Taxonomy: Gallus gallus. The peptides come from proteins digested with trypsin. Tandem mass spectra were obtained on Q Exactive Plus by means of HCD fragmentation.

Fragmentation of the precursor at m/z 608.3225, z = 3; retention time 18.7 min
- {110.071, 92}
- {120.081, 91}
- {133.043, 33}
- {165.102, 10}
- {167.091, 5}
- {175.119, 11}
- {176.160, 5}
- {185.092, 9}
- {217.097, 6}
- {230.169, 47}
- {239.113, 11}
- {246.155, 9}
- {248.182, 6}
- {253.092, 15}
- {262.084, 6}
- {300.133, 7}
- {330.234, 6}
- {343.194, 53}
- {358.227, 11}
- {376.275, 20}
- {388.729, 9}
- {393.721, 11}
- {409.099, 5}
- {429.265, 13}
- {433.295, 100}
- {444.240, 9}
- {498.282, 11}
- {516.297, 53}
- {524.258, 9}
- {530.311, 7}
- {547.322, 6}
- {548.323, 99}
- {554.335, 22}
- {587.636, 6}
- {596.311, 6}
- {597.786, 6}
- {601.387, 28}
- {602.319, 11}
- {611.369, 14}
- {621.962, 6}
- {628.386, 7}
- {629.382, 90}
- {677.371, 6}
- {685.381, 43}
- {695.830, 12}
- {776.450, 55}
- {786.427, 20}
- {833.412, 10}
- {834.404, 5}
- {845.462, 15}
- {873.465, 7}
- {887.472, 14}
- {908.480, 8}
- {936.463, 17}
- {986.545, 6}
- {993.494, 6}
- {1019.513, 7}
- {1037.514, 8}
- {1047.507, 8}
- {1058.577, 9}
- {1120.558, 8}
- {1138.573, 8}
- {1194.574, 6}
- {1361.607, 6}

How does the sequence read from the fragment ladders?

The precursor at m/z 608.3225, charge 3+, has a neutral mass of 1821.946 Da.

Take water plus a proton (19.018) as the start and read the y series from the C-terminus:
y1 376.275: +357.257 = K(+229.16)
y2 433.295: +57.020 = G
y3 548.323: +115.028 = D
y4 685.381: +137.058 = H
y5 786.427: +101.046 = T
y6 887.472: +101.045 = T
y7 1047.507: +160.035 = C(+57.02)
y8 1194.574: +147.067 = F
From the last y ion up to MH+: 628.38 = a gap, not read here

b-ion ladder, read starting at the N-terminus, from a single proton (1.007):
b? 358.227: +357.220 = maybe Q, or A + G, after taking off the terminal +229.16; order not shown
b? 429.265: +71.038 = A
b? 516.297: +87.032 = S
b? 629.382: +113.085 = L/I
b? 776.450: +147.068 = F
b? 1138.573: +362.123 = a gap, not read here

So far the sequence reads [357.220]ASLFC(cam)TTHDGK(tmt), with masses in place of the unread parts. Read L as L or I.

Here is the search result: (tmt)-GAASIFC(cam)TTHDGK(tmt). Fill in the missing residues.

357.220 = (tmt)-GA (calculated 357.222)
Its calculated mass is 1821.945 Da, and the precursor gives 1821.946.

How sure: 0.99
Annotation: 110.071: imm. H, 120.081: imm. F, 133.043: imm. C(cam), 230.169: tag ion, 239.113: TH internal, 253.092: HD internal, 262.084: C(cam)T internal, 330.234: a2, 343.194: y4(2+), 358.227: b2, 376.275: y1, 393.721: y5(2+), 429.265: b3, 433.295: y2, 444.240: y6(2+), 498.282: b4-H2O, 516.297: b4, 524.258: y7(2+), 530.311: y3-H2O, 548.323: y3, 597.786: y8(2+), 601.387: a5, 602.319: p-H2O(3+), 611.369: b5-H2O, 629.382: b5, 685.381: y4, 695.830: b11(2+), 776.450: b6, 786.427: y5, 887.472: y6, 1019.513: b8-H2O, 1047.507: y7, 1120.558: b9-H2O, 1138.573: b9, 1194.574: y8